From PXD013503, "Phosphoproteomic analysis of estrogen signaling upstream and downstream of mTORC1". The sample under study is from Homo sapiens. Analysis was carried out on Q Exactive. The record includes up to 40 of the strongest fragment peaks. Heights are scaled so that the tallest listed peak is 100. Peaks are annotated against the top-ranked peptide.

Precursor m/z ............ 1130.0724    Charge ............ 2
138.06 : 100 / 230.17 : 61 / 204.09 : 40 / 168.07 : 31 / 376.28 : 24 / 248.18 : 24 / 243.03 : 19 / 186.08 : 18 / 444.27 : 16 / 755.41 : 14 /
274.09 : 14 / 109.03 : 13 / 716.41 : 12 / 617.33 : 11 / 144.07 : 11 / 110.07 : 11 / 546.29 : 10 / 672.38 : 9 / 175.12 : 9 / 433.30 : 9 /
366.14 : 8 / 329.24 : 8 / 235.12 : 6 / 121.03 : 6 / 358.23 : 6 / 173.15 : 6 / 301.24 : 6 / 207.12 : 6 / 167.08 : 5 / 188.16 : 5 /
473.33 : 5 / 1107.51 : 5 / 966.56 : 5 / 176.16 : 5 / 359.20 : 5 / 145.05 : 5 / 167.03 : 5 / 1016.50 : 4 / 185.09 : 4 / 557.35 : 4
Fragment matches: 376.28 (y1+ +K[TMT6plex]) | 433.30 (y2+ +G) | 716.41 (y5+ +GPE) | 966.56 (y7+ +IH) | 329.24 (b1+ +[TMT6plex]-V) | 444.27 (b2+ +D) | 557.35 (b3+ +I) | 672.38 (b4+ +D) | 755.41 (b5-H3PO4+) | 301.24 (a1+) | 110.07 (imm. H) | 230.17 (intact tag)
Possible sequences: {"[TMT6plex]-VDIDT[Phospho]PDIDIHGPEGK[TMT6plex]": 0.99}
Modified residues: a TMT 6/10/11-plex tag on the N-terminus, phosphorylation on T5 and a TMT 6/10/11-plex tag on K16 | Molecular formula: C90[13C]8H158N21[15N]2O35P | Theoretical neutral mass: 2258.1237 Da | Precursor mass error: +2.9 ppm | Intensity explained: 32% | From protein: Neuroblast differentiation-associated protein AHNAK (AHNAK, Q09666) | Residues: 4096-4111 | Measured neutral mass: 2258.130 Da | Order taken from the database: T5-D9, I10-H11, G12-E14